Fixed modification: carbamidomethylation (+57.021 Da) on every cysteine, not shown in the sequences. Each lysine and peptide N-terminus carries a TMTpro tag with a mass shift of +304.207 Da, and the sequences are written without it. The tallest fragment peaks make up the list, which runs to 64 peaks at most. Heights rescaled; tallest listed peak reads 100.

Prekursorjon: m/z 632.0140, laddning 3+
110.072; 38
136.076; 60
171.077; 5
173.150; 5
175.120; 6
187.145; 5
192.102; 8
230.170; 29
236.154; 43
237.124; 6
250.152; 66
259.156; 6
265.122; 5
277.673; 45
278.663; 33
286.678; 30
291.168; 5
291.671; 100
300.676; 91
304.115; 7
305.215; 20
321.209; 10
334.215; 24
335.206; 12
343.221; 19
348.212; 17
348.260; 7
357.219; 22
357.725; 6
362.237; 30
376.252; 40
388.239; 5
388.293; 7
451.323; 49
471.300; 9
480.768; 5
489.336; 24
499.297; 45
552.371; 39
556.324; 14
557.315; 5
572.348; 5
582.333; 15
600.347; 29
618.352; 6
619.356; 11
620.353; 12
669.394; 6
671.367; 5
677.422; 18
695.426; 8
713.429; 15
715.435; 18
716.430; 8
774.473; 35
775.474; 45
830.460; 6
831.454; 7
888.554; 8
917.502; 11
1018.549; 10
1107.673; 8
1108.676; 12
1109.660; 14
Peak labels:
451.32  y1 +K
552.37  y2 +T
715.44  y3 +Y
830.46  y4 +D
917.50  y5 +S
1018.55  y6 +T
362.24  b1 +G
499.30  b2 +H
250.15  b2(2+)
600.35  b3 +T
300.68  b3(2+)
713.43  b4 +L
357.22  b4(2+)
582.33  b3-H2O
291.67  b3-H2O(2+)
695.43  b4-H2O
348.21  b4-H2O(2+)
471.30  a2
572.35  a3
237.12  internal YT-CO
265.12  internal YT
304.12  internal TSD
110.07  Imm-H
136.08  Imm-Y
305.22  tag ion
Sequences that fit:
  GHTLYTSDYTK | 99%
Modified residues: only the fixed ones; Formula: C73[13C]14H134N16[15N]4O26; Mass error: +3.8 ppm; Bond coverage: 10 of 10; Protein's organism: Mus musculus; Residues the ladder does not order: none

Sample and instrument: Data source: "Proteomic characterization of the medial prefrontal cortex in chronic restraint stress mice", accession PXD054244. Sample: Mus musculus. Sample details: material: medial prefrontal cortex. The protein sample was treated with trypsin for digestion. Analysis was carried out on Orbitrap Fusion Lumos.